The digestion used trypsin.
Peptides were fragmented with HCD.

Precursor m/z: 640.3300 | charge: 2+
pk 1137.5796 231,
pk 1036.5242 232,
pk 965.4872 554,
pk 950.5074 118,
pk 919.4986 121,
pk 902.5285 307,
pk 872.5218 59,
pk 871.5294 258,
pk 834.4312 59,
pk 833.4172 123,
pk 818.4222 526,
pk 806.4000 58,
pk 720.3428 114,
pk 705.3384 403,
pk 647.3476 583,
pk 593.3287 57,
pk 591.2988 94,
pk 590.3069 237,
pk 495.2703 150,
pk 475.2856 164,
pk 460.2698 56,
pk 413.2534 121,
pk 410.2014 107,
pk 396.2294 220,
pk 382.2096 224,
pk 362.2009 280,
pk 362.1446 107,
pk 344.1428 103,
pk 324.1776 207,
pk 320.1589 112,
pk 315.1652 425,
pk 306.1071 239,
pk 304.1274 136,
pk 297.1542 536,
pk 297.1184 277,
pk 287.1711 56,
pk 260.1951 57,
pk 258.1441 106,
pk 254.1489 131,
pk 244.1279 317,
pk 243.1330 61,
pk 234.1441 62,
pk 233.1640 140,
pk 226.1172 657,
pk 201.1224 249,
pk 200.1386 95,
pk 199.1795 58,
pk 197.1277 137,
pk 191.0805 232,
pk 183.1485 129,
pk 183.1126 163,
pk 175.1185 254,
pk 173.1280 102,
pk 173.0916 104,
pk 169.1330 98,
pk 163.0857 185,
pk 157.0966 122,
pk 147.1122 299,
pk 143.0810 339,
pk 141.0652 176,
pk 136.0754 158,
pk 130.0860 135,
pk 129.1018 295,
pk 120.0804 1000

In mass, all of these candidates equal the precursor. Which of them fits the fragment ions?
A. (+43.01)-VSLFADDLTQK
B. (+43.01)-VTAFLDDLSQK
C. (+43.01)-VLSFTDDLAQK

Answer: B
The matched b and y ions number 3 for A, 12 for B and 3 for C.

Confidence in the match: 99%
Explained peaks:
120.0804	immonium F
226.1172	b2-H2O
965.4872	y8
297.1542	b3-H2O
818.4222	y7
315.1652	b3
705.3384	y6
143.0810	b1
244.1279	b2
147.1122	y1
129.1018	y1-H2O
362.2009	y3
201.1224	LS internal
590.3069	y5
1036.5242	y9
1137.5796	y10
475.2856	y4
183.1126	LS-H2O internal
130.0860	y1-NH3
320.1589	TAF internal
258.1441	y2-NH3
173.0916	TA internal
344.1428	LDD internal
173.1280	LS-CO internal
287.1711	a3